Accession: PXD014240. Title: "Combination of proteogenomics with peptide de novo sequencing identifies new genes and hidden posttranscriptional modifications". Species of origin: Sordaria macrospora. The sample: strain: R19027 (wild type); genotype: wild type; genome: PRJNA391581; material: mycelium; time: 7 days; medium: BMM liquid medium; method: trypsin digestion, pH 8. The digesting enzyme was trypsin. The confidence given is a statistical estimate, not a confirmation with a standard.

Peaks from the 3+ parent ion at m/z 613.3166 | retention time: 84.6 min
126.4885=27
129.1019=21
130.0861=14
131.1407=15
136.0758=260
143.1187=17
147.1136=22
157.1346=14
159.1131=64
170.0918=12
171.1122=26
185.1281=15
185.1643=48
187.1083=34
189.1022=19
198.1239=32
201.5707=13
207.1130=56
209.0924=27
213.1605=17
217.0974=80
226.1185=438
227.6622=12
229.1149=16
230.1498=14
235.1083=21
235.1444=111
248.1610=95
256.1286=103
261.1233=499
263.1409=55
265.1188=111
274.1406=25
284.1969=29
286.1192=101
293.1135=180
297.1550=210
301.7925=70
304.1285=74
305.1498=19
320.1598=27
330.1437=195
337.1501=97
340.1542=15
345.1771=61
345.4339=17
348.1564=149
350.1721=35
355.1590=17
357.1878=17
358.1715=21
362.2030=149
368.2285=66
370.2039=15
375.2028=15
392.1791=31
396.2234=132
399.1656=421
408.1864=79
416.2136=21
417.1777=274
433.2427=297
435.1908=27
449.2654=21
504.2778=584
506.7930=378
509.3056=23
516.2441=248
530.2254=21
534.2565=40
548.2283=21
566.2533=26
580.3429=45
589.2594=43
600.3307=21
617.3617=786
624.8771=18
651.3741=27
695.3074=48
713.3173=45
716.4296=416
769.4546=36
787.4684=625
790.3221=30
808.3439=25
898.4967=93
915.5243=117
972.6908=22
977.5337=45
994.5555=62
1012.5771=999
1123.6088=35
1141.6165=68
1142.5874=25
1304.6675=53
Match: [Acetyl]-AFSSVYEPQAVLAANTK
Match probability: 99%
Mods: acetylation on the N-terminus | Monoisotopic mass: 1836.9258 Da | Precursor error: +1.2 ppm | Bonds covered: 15 of 16 | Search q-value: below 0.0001 | From protein: Uncharacterized protein (SMACR_03547, A0A8S9A658) | Location: 2-18
Ions assigned: 129.1019 (y1-H2O), 130.0861 (y1-NH3), 136.0758 (immonium Y), 143.1187 (internal AV-CO), 147.1136 (y1), 157.1346 (internal LA-CO), 159.1131 (internal SV-CO), 171.1122 (internal AV), 185.1281 (internal LA), 185.1643 (internal VL-CO), 187.1083 (internal SV), 198.1239 (internal PQ-CO), 207.1130 (internal FS-CO), 213.1605 (internal VL), 217.0974 (internal FS-H2O), 226.1185 (internal PQ), 230.1498 (y2-H2O), 235.1083 (internal FS), 235.1444 (internal VY-CO), 248.1610 (y2), 256.1286 (internal SSV-H2O), 261.1233 (b2), 263.1409 (internal VY), 265.1188 (internal YE-CO), 274.1406 (internal SSV), 284.1969 (internal AVL), 293.1135 (internal YE), 297.1550 (internal PQA), 320.1598 (a3), 330.1437 (b3-H2O), 337.1501 (internal EPQ-H2O), 345.1771 (y3-NH3), 348.1564 (b3), 350.1721 (internal SVY), 355.1590 (internal EPQ), 358.1715 (internal AANT), 362.2030 (y3), 392.1791 (internal VYE), 396.2234 (internal PQAV), 416.2136 (y4-NH3), 417.1777 (b4-H2O), 433.2427 (y4), 435.1908 (b4), 449.2654 (y9-H2O 2+), 504.2778 (y5), 506.7930 (y10 2+), 509.3056 (internal PQAVL), 516.2441 (b5-H2O), 534.2565 (b5), 580.3429 (internal PQAVLA), 600.3307 (y6-NH3), 617.3617 (y6), 716.4296 (y7), 769.4546 (y8-H2O), 787.4684 (y8), 808.3439 (b7-H2O), 898.4967 (y9-NH3), 915.5243 (y9), 1012.5771 (y10), 1123.6088 (y11-H2O), 1141.6165 (y11)